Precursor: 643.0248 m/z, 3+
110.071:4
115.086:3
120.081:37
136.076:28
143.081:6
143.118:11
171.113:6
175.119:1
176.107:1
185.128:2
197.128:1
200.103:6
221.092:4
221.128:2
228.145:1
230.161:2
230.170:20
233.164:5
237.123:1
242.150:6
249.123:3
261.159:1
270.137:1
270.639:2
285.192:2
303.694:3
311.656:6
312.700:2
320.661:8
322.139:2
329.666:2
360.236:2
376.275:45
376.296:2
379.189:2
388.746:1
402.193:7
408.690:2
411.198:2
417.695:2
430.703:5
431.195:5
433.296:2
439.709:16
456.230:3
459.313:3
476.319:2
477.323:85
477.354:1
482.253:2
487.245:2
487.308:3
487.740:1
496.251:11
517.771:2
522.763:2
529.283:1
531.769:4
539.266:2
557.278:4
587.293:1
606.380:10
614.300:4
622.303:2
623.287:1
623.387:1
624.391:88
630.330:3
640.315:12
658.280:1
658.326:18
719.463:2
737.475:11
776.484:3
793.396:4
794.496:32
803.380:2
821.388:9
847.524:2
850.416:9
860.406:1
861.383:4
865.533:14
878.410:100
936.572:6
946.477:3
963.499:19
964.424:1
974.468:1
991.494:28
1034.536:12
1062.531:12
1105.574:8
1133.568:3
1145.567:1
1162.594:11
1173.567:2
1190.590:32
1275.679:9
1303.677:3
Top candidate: RANNTTYGLAAGLFTK[+229.1629] (confidence 0.99)
Intensity explained: 94%; Bonds covered: 13 of 15; Source protein: Aldehyde dehydrogenase 1A1 (Aldh1a1, P24549); Measured neutral mass: 1926.053 Da; Stretches of unproven order: R1-A2
Fragment ions: 115.086 is int(AA-CO); 120.081 is immonium F; 136.076 is immonium Y; 143.081 is int(AA); 143.118 is int(GL-CO); 171.113 is int(GL); 185.128 is int(LA); 200.103 is int(AAG); 221.092 is int(YG); 221.128 is int(FT-CO); 228.145 is b(2); 230.161 is y(2)-H2O(2+); 230.170 is tag ion; 233.164 is int(LF-CO); 242.150 is int(GLA); 249.123 is int(FT); 261.159 is int(LF); 270.137 is b(5)-H2O(2+); 303.694 is y(3)-H2O(2+); 312.700 is y(3)(2+); 320.661 is b(6)-H2O(2+); 322.139 is int(TYG); 329.666 is b(6)(2+); 360.236 is y(4)-H2O(2+); 376.275 is y(1); 388.746 is y(5)-H2O(2+); 402.193 is b(7)-H2O(2+); 411.198 is b(7)(2+); 430.703 is b(8)-H2O(2+); 431.195 is b(8)-NH3(2+); 439.709 is b(8)(2+); 456.230 is b(4); 459.313 is y(2)-H2O; 477.323 is y(2); 487.245 is b(9)-H2O(2+); 487.740 is b(9)-NH3(2+); 496.251 is b(9)(2+); 522.763 is b(10)-H2O(2+); 529.283 is a(5); 531.769 is b(10)(2+); 539.266 is b(5)-H2O; 557.278 is b(5); 606.380 is y(3)-H2O; 624.391 is y(3); 630.330 is a(6); 640.315 is b(6)-H2O; 658.326 is b(6); 719.463 is y(4)-H2O; 737.475 is y(4); 776.484 is y(5)-H2O; 793.396 is a(7); 794.496 is y(5); 803.380 is b(7)-H2O; 821.388 is b(7); 847.524 is y(6)-H2O; 850.416 is a(8); 860.406 is b(8)-H2O; 861.383 is b(8)-NH3; 865.533 is y(6); 878.410 is b(8); 936.572 is y(7); 963.499 is a(9); 974.468 is b(9)-NH3; 991.494 is b(9); 1034.536 is a(10); 1062.531 is b(10); 1105.574 is a(11); 1133.568 is b(11); 1162.594 is a(12); 1173.567 is b(12)-NH3; 1190.590 is b(12); 1275.679 is a(13); 1303.677 is b(13)

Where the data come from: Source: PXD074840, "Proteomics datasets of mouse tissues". The biological material was derived from Mus musculus. Conditions of this sample: strain: C57BL/6N; sex: male and female mixed in TMT set. The protease used was trypsin. Fragmentation by HCD; spectra measured on Orbitrap Exploris 240.